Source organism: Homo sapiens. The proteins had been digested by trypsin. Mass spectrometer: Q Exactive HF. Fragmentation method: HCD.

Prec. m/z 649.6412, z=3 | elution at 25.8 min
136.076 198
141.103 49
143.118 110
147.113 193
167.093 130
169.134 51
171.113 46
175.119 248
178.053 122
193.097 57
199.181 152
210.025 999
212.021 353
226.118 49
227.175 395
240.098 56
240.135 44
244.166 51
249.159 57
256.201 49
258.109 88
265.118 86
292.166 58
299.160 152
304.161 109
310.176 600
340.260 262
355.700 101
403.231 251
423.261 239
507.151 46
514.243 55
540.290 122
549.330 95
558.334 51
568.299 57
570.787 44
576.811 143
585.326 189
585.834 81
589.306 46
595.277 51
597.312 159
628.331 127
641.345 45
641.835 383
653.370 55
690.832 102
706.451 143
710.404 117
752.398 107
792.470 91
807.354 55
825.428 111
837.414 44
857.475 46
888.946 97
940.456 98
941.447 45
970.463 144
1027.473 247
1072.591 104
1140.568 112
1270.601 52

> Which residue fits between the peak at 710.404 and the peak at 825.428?
They sit 115.024 apart, and that matches aspartate (D) (residue mass 115.027).

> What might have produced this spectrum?
KEYEQELSDDLH(+57.02)VER
Assignment confidence: 0.90
Lower-ranked matches: nothing close

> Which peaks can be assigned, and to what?
| m/z | ion |
|---|---|
| 175.119 | y1 |
| 304.161 | y2 |
| 403.231 | y3 |
| 597.312 | y4 |
| 299.160 | y4++ |
| 710.404 | y5 |
| 355.700 | y5++ |
| 825.428 | y6 |
| 940.456 | y7 |
| 1027.473 | y8 |
| 514.243 | y8++ |
| 1140.568 | y9 |
| 570.787 | y9++ |
| 807.354 | b6 |
| 690.832 | y11-NH3++ |
| 240.135 | b2-H2O |
| 136.076 | imm Y |

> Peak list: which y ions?
y1, y2, y3, y4, y5, y6, y7, y8 and y9.